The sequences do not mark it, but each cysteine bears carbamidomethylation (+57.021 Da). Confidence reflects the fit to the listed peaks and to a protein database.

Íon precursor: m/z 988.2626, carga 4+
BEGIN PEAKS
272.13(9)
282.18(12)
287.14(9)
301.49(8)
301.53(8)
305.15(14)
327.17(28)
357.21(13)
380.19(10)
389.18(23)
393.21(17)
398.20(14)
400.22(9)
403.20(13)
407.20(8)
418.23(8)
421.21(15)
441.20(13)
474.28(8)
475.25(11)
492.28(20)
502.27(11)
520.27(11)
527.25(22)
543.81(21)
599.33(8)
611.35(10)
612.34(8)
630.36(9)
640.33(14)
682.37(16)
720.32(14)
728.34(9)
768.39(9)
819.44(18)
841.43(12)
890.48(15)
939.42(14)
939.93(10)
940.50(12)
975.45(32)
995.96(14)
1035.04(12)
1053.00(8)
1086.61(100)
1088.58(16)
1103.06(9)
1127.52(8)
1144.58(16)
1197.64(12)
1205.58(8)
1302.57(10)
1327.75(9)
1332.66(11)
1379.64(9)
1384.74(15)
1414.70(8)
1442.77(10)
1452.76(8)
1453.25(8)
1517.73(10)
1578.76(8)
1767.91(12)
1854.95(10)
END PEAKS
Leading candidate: VSIGYPSAAAELQMLDVHGGVSPLDDLQPVAHAHDIVK
Match probability: 0.90
Alternative assignments: nothing close
Calculated monoisotopic mass: 3949.0044 Da
Bonds covered: 13 of 37
Order taken from the database: V1-G4, P6-E11, L12-V17, H18-V21, P23-D25, L27-Q28, P29-V30, H32-A33, D35-K38
Peaks accounted for: 474.28 y4, 611.35 y5, 819.44 y7, 890.48 y8, 1086.61 y10, 543.81 y10(2+), 1327.75 y12, 1442.77 y13, 1767.91 y16, 1854.95 y17, 1103.06 y21(2+), 1452.76 y27(2+), 357.21 b4, 520.27 b5, 1197.64 y11-NH3, 282.18 b3-H2O, 502.27 b5-H2O, 599.33 b6-H2O, 492.28 a5, 327.17 int. PSAA, 398.20 int. PSAAA, 421.21 int. SIGY, 441.20 int. PLDD, 527.25 int. PSAAAE

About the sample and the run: This one is from Streptomyces peucetius subsp. caesius. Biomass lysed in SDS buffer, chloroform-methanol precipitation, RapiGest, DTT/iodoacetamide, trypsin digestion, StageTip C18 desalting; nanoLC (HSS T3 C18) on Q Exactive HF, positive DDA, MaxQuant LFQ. Protease used: trypsin. Fragmentation was carried out by HCD, with Q Exactive HF as the instrument.